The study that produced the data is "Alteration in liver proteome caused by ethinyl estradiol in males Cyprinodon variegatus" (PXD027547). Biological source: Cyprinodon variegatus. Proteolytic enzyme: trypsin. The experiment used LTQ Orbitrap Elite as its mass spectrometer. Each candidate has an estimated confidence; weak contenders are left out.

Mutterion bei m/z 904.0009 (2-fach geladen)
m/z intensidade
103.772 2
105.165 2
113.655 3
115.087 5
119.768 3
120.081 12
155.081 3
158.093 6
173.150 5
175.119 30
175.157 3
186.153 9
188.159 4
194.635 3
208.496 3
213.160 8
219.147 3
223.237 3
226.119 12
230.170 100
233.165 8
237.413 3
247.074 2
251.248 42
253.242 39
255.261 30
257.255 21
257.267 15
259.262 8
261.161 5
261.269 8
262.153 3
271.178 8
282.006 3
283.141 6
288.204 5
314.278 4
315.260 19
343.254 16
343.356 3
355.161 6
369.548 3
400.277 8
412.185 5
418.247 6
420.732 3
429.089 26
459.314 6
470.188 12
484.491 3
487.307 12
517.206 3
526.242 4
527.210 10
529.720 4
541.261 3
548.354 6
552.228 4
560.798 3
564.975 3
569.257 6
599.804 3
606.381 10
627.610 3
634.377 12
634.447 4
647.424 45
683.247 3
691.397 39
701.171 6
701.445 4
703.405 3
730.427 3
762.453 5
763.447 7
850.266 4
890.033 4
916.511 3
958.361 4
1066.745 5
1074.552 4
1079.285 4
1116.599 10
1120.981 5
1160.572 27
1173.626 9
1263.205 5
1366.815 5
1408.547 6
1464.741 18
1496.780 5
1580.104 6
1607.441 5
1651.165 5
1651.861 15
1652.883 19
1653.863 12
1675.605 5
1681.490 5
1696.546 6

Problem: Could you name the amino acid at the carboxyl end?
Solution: R, that is, arginine.

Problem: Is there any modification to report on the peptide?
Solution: Yes. Modification(s): a TMT 6/10/11-plex tag on the N-terminus.

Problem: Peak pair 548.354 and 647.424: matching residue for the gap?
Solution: The spacing comes out at 99.070. That corresponds to valine (V), residue mass 99.068.

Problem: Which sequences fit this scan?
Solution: [+229.1629]-IGSFGPQEDVLFLR (prob. 0.99)

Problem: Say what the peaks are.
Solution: immonium F at 120.081; y1-17 at 158.093; y1 at 175.119; tag ion at 230.170; y2-17 at 271.178; GPQ internal at 283.141; y2 at 288.204; a1 at 315.260; b1 at 343.254; PQE internal at 355.161; b2 at 400.277; GPQE internal at 412.185; y3-17 at 418.247; a3 at 459.314; PQED internal at 470.188; b3 at 487.307; y4 at 548.354; PQEDV internal at 569.257; a4 at 606.381; b4 at 634.377; y5 at 647.424; b5 at 691.397; y6 at 762.453; b7 at 916.511; y9 at 1116.599; b9 at 1160.572; y10 at 1173.626; y13 at 1464.741

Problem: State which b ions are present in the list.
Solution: b1, b2, b3, b4, b5, b7 and b9.